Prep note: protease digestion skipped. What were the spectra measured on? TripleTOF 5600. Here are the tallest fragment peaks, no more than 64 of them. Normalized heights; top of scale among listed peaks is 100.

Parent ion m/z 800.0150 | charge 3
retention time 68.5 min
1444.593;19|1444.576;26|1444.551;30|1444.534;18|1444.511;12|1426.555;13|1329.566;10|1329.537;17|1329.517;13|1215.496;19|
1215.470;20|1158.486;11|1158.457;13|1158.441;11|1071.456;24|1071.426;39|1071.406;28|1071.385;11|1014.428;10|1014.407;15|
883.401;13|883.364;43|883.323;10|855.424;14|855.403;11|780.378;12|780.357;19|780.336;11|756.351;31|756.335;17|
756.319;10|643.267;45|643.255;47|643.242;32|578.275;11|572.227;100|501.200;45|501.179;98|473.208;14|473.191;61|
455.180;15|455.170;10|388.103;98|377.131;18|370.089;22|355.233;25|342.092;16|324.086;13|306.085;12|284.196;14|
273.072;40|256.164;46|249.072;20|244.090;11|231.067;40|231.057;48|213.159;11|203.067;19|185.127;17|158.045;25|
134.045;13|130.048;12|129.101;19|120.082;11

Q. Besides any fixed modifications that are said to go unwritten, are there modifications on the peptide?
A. Yes (acetylation on the N-terminus).

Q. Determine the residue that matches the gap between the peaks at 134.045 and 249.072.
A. The gap comes to 115.027. The residue that fits is aspartate (D), residue mass 115.027.

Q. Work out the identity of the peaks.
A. y1+ (134.045); y2+ (249.072); y4+ (377.131); y8+ (780.357); y9+ (883.364); y10+ (1014.407); y11+ (1071.426); y12+ (1158.457); y13+ (1215.470); y14+ (1329.517); y15+ (1444.551); b1+ (158.045); b2+ (273.072); b3+ (388.103); b4+ (501.179); b5+ (572.227); b6+ (643.255); b7+ (756.335); b8+ (855.403); y2-H2O+ (231.057); y15-H2O+ (1426.555); b3-H2O+ (370.089); a1+ (130.048); a4+ (473.191); internal-IA (185.127); internal-LV (213.159); internal-AGD (244.090); internal-IAA (256.164); internal-ALV (284.196); internal-AALV (355.233); imm. F (120.082)

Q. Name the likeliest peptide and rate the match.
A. [Acetyl]-DDDIAALVVDNGSGMCKAGFAGDD
Estimated probability: 99%

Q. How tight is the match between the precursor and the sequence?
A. Theory gives m/z 800.0106; the error is then +5.5 ppm.

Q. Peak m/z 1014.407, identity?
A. The signal at m/z 1014.407 corresponds to y10+, namely the last 10 residues (MCKAGFAGDD), charge 1+.

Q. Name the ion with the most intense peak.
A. m/z 572.227 is due to b5+, that is, the first 5 residues (DDDIA), charge 1+.